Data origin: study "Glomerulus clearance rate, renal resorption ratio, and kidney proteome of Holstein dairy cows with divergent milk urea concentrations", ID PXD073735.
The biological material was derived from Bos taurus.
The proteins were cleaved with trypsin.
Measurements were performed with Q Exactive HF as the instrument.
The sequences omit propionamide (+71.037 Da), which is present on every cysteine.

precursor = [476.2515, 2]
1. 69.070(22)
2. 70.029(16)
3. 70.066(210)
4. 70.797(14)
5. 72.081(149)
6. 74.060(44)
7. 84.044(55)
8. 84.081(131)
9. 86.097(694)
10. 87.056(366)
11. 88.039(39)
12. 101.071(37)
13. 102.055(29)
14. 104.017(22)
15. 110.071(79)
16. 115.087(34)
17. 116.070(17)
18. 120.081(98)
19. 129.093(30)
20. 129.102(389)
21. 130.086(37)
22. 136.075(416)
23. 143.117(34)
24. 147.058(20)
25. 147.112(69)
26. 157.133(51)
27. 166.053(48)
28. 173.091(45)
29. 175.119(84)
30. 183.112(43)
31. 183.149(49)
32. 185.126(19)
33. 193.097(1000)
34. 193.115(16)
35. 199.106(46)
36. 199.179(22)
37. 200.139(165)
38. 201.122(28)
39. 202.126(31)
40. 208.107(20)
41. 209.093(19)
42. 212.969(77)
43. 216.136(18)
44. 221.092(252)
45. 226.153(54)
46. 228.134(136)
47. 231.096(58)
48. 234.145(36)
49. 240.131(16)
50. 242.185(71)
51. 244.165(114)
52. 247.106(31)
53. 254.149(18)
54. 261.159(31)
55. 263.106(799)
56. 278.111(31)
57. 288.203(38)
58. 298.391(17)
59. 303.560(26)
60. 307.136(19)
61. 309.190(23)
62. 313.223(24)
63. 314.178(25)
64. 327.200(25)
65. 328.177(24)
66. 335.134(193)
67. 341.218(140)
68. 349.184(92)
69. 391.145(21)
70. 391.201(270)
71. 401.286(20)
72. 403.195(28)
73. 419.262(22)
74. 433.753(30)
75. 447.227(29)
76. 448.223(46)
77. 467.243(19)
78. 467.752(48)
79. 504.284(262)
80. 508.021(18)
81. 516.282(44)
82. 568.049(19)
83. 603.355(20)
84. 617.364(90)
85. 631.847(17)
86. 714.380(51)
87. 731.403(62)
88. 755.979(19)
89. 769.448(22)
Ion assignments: 166.053 -> y1 +M[Oxidation] | 263.106 -> y2 +P | 391.201 -> y3 +K | 504.284 -> y4 +L | 617.364 -> y5 +L | 309.190 -> y5^2 | 731.403 -> y6 +N | 221.092 -> b2 +GY | 335.134 -> b3 +N | 448.223 -> b4 +L | 102.055 -> y1-CH4SO | 199.106 -> y2-CH4SO | 327.200 -> y3-CH4SO | 714.380 -> y6-NH3 | 193.097 -> a2 | 307.136 -> a3 | 467.243 -> precursor-H2O^2 | 200.139 -> int NL-CO | 226.153 -> int KP | 228.134 -> int NL | 242.185 -> int LK | 278.111 -> int YN | 341.218 -> int NLL | 70.066 -> imm(P) | 84.081 -> imm(K-NH3) | 86.097 -> imm(L/I) | 87.056 -> imm(N) | 136.075 -> imm(Y)
Proposed sequence: GYNLLKPM[Oxidation], 99%
Chemical formula: C43H70N10O12S
Calculated mass: 950.4895 Da
Error: -1.1 ppm
Share of listed intensity explained: 68%
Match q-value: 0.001
Protein match: Synaptic vesicle membrane protein VAT-1 homolog (VAT1, F1MUP9)
Residues: 281-288
Precursor neutral mass: 950.488 Da